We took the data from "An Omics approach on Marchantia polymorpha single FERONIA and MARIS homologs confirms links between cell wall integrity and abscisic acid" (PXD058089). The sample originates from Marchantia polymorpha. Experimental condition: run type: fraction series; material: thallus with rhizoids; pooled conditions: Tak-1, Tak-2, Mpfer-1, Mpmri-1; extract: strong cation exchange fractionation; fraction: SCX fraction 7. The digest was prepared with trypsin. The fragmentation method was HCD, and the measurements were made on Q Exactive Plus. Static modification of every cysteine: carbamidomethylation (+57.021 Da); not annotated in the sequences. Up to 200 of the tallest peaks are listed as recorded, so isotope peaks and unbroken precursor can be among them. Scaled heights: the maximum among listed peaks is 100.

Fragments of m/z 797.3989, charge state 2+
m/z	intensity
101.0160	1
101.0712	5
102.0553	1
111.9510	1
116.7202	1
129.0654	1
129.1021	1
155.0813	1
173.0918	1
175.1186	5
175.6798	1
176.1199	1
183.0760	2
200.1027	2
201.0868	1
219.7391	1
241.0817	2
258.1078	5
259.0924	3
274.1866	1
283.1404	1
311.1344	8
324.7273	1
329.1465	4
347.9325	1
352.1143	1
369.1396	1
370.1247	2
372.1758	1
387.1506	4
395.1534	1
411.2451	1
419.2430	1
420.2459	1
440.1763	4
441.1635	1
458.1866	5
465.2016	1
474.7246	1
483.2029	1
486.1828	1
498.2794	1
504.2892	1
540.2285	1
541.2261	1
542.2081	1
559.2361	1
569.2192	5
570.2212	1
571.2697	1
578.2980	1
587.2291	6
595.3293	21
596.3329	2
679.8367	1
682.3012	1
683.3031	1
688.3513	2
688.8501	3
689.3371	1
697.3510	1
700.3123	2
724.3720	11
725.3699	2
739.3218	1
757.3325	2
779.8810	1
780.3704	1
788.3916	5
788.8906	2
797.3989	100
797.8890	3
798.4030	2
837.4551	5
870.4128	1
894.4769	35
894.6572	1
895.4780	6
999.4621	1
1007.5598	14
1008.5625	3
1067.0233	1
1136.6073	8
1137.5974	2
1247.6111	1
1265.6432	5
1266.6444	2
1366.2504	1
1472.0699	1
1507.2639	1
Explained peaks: y1 +R at 175.1186, y2 +V at 274.1866, y3 +H at 411.2451, y4 +S at 498.2794, y5 +P at 595.3293, y6 +E at 724.3720, y7 +L at 837.4551, y8 +G at 894.4769, y9 +I at 1007.5598, y9^2 at 504.2892, y10 +E at 1136.6073, y11 +E at 1265.6432, y12^2 +Q at 697.3510, b2 +EA at 201.0868, b3 +Q at 329.1465, b4 +E at 458.1866, b5 +E at 587.2291, b6 +I at 700.3123, b7 +G at 757.3325, b8 +L at 870.4128, b9 +E at 999.4621, y5-NH3 at 578.2980, y12-H2O^2 at 688.3513, b2-H2O at 183.0760, b3-H2O at 311.1344, b4-H2O at 440.1763, b4-NH3 at 441.1635, b5-H2O at 569.2192, b6-H2O at 682.3012, b7-H2O at 739.3218, a1 at 102.0553, a2 at 173.0918, a5 at 559.2361, prec-H2O^2 at 788.3916, prec^2 at 797.3989, int(AQ) at 200.1027, int(EE-H2O) at 241.0817, int(QE) at 258.1078, int(EE) at 259.0924, int(QEE-H2O) at 369.1396, int(EEI) at 372.1758, int(QEE) at 387.1506, immonium Q at 101.0712, y1 M+1 at 176.1199, b5-H2O M+1 at 570.2212, y5 M+1 at 596.3329, y12-H2O^2 M+1 at 688.8501, y6 M+1 at 725.3699, prec-H2O^2 M+1 at 788.8906, y8 M+1 at 895.4780, y9 M+1 at 1008.5625, y11 M+1 at 1266.6444
Putative IDs:
1) EAQEEIGLEPSHVR (0.99)
Modifications: none
Formula: C67H108N20O25
Intensity explained: 89%
Cleavages seen: 12 of 13
Protein: Nudix hydrolase domain-containing protein (AXG93_3102s1020, A0A176WB02)
Residues: 135-148
Observed mass: 1592.783 Da
Residues whose order the peaks leave open: E1-A2